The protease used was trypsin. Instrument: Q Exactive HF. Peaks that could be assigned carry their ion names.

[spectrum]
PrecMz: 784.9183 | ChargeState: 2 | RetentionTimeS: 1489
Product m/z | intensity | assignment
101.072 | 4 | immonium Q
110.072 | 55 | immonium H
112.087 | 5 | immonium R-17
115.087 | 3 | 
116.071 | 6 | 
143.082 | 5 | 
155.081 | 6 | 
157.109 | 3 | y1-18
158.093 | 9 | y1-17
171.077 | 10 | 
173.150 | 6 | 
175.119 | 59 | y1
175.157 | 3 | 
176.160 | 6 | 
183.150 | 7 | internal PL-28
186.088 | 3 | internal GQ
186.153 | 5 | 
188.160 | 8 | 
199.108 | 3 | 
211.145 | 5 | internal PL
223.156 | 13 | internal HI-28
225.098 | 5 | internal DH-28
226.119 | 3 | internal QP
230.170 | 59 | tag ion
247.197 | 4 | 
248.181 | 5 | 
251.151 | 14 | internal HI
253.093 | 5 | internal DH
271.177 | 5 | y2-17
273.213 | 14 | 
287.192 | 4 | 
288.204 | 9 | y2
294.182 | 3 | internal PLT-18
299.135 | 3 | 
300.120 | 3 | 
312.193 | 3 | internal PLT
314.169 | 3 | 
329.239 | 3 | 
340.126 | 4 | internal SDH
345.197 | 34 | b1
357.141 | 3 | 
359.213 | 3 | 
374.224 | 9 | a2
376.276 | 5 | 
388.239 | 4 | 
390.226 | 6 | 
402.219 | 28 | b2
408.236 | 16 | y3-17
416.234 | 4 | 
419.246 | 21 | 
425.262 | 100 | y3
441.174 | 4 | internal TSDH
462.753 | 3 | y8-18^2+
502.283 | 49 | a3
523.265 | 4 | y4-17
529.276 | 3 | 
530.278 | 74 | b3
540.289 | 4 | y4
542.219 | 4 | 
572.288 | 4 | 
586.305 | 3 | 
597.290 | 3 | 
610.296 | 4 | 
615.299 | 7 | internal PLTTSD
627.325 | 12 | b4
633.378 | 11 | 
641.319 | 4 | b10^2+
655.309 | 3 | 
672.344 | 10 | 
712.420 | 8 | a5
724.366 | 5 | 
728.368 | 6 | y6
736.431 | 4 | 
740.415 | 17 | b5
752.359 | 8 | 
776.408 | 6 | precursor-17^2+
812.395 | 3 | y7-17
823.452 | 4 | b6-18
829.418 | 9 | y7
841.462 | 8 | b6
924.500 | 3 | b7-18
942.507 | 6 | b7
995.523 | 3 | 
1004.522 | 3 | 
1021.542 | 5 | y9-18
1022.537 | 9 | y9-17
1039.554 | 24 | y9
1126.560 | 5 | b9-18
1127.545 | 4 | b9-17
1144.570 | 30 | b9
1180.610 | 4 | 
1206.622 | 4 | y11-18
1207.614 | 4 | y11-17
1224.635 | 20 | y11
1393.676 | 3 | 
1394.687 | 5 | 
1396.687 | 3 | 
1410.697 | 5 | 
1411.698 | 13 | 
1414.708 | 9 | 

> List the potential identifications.
[+229.1629]-DGQPLTTSDHIR [high]

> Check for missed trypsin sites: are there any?
No.

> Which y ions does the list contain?
y1, y2, y3, y4, y6, y7, y9 and y11.